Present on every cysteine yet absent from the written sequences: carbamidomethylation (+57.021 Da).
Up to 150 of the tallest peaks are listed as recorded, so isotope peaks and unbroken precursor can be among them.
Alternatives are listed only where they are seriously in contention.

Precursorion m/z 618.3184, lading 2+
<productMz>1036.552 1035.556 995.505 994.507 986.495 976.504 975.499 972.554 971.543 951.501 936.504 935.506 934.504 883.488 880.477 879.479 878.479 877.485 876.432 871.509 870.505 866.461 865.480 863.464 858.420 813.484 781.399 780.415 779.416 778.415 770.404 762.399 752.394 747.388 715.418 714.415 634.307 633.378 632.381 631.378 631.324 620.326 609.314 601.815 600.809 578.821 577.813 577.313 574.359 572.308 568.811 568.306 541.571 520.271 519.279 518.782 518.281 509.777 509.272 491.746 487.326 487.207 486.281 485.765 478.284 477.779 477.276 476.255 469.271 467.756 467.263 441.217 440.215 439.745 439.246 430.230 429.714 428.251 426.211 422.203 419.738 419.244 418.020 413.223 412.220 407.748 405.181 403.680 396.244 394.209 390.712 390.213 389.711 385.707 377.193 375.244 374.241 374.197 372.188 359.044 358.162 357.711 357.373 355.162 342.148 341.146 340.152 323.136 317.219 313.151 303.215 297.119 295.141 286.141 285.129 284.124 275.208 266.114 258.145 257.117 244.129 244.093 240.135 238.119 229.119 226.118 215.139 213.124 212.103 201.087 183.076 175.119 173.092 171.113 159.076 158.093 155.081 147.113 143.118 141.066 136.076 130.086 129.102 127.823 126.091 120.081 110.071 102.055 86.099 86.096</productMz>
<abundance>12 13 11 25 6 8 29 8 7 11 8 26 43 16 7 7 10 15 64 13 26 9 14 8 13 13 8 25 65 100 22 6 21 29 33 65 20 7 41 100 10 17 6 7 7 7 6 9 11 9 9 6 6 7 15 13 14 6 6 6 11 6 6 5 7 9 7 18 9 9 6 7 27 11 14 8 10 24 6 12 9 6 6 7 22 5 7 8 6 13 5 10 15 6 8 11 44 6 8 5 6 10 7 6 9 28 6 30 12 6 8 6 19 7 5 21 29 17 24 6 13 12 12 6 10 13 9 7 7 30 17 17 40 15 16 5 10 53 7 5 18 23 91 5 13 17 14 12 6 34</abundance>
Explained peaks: imm. L/I (86.096), a1 (102.055), y1-H2O (129.102), y1-NH3 (130.086), y1 (147.113), a2 (173.092), b2-H2O (183.076), b2 (201.087), internal TGV-H2O (240.135), internal TGV (258.145), b3-H2O (284.124), b3-H2O iso1 (285.129), y3 (317.219), b4-H2O (341.146), b4-H2O iso1 (342.148), y8-CH4SO(2+) (357.711), y4 (374.241), y4 iso1 (375.244), y8(2+) (389.711), y8(2+) iso1 (390.213), y8(2+) iso2 (390.712), internal TGVM(+15.99) (405.181), y9(2+) (439.246), y9(2+) iso1 (439.745), b5-H2O (440.215), b5-H2O iso1 (441.217), y10(2+) (467.756), y11-CH4SO(2+) (486.281), y5 (487.326), y11-H2O(2+) (509.272), y11-H2O(2+) iso1 (509.777), y11(2+) (518.281), y11(2+) iso1 (518.782), y11(2+) iso2 (519.279), y6 (574.359), precursor-H2O(2+) (609.314), y7 (631.378), y7 iso1 (632.381), y8-CH4SO (714.415), y8-CH4SO iso1 (715.418), y8 (778.415), y8 iso1 (779.416), y8 iso2 (780.415), y9-CH4SO (813.484), y10-CH4SO (870.505), y10-CH4SO iso1 (871.509), y9 (877.485), y10 (934.504), y10 iso1 (935.506), y10 iso2 (936.504), y11 (1035.556), y11 iso1 (1036.552)
Candidates, best first:
* EATGVM(+15.99)GSIGGIK: 99%
PTMs: oxidation on M6; Formula: C51H90N14O19S; Error: -0.4 ppm; Matched intensity: 54%; Bonds covered: 10 of 12; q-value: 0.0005; Cleavage: one end was not made by the enzyme; Order taken from the database: E1-A2, G11-I12

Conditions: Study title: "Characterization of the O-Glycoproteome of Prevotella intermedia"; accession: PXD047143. Material from Prevotella intermedia ATCC 25611 = DSM 20706 was analysed. Sample conditions: strain: ATCC 25611. For digestion, trypsin was used. For these measurements the instrument was Orbitrap Fusion Lumos.